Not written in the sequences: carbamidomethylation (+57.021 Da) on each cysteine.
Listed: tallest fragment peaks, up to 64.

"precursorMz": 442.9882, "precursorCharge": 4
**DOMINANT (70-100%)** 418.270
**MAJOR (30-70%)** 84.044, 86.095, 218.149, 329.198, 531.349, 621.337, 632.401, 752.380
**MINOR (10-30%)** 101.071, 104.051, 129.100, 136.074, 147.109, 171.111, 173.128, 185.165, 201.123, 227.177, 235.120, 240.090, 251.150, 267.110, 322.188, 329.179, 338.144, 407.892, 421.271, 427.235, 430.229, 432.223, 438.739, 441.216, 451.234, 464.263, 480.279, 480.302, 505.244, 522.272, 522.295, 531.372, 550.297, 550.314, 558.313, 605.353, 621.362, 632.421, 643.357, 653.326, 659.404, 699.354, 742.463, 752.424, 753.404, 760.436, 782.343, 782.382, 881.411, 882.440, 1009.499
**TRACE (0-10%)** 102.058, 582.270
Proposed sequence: VAIHEAMEQQTISIAK
Conf.: high, 99%
Formula: C76H129N21O25S
Calculated mass: 1767.9189 Da
Protein: DNA replication licensing factor MCM5 (MCM5, P33992)
Location: 456-471
Precursor neutral mass: 1767.924 Da
Annotated peaks: imm. E-H2O 84.044 | imm. L/I 86.095 | imm. Q 101.071 | imm. M 104.051 | b2+ 171.111 | y2-NH3+ 201.123 | y2+ 218.149 | IH internal 251.150 | HE internal 267.110 | AIH internal 322.188 | HEA internal 338.144 | y4+ 418.270 | QTIS internal 430.229 | prec-NH3++++ 438.739 | b8++ 441.216 | AIHE internal 451.234 | b9++ 505.244 | y5+ 531.349 | b5+ 550.297 | b6+ 621.337 | y6+ 632.401 | b7+ 752.380 | b8+ 881.411

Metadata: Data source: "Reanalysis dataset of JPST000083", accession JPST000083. Taxonomy: Homo sapiens. Sample conditions: strain: 414C2 induced pluripotent stem cell line; material: cells. Protein digestion was performed with trypsin. Acquisition was done on TripleTOF 5600.